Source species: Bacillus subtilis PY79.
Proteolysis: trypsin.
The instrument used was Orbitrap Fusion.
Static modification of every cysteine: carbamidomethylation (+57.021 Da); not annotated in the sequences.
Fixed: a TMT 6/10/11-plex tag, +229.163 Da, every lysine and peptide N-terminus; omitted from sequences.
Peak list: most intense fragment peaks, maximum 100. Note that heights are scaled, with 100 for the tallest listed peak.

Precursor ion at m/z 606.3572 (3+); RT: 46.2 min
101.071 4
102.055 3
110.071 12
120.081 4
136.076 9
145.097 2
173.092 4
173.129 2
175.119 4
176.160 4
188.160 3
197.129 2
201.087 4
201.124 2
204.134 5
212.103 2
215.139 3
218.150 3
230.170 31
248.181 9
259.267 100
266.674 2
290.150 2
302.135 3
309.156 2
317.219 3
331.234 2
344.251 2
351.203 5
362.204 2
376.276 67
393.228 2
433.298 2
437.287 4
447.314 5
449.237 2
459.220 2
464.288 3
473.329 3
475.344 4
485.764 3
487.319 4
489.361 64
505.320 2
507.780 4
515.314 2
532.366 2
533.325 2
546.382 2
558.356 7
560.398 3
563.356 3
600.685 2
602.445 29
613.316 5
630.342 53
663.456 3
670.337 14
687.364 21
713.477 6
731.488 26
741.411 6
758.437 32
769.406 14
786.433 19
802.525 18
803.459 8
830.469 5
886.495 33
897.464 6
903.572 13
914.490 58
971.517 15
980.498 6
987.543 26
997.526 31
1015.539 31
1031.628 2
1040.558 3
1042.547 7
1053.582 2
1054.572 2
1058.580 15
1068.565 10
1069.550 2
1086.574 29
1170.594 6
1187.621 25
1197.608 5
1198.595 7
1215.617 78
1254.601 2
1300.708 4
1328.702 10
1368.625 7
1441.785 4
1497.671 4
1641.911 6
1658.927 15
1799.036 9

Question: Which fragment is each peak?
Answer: 376.276 -> y1 +K | 489.361 -> y2 +L | 602.445 -> y3 +I | 731.488 -> y4 +E | 802.525 -> y5 +A | 903.572 -> y6 +T | 1031.628 -> y7 +Q | 515.314 -> b2 +RE | 630.342 -> b3 +D | 687.364 -> b4 +G | 786.433 -> b5 +V | 914.490 -> b6 +Q | 1015.539 -> b7 +T | 1086.574 -> b8 +A | 1215.617 -> b9 +E | 1328.702 -> b10 +I | 1441.785 -> b11 +L | 713.477 -> y4-18 | 613.316 -> b3-17 | 670.337 -> b4-17 | 769.406 -> b5-17 | 897.464 -> b6-17 | 449.237 -> b6-17^2+ | 997.526 -> b7-18 | 1068.565 -> b8-18 | 1069.550 -> b8-17 | 1197.608 -> b9-18 | 1198.595 -> b9-17 | 487.319 -> a2 | 758.437 -> a5 | 886.495 -> a6 | 987.543 -> a7 | 1058.580 -> a8 | 1187.621 -> a9 | 1300.708 -> a10 | 600.685 -> prec-17^3+ | 145.097 -> internal TA-28 | 173.092 -> internal TA | 201.087 -> internal AE | 302.135 -> internal TAE | 101.071 -> imm. Q | 102.055 -> imm. E | 230.170 -> tag ion

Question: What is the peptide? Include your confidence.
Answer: REDGVQTAEILK
Chance of being right: 99%

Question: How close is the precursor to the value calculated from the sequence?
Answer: m/z calculated: 606.3559. Resulting error: +2.1 ppm.

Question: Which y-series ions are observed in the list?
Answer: y1, y2, y3, y4, y5, y6 and y7.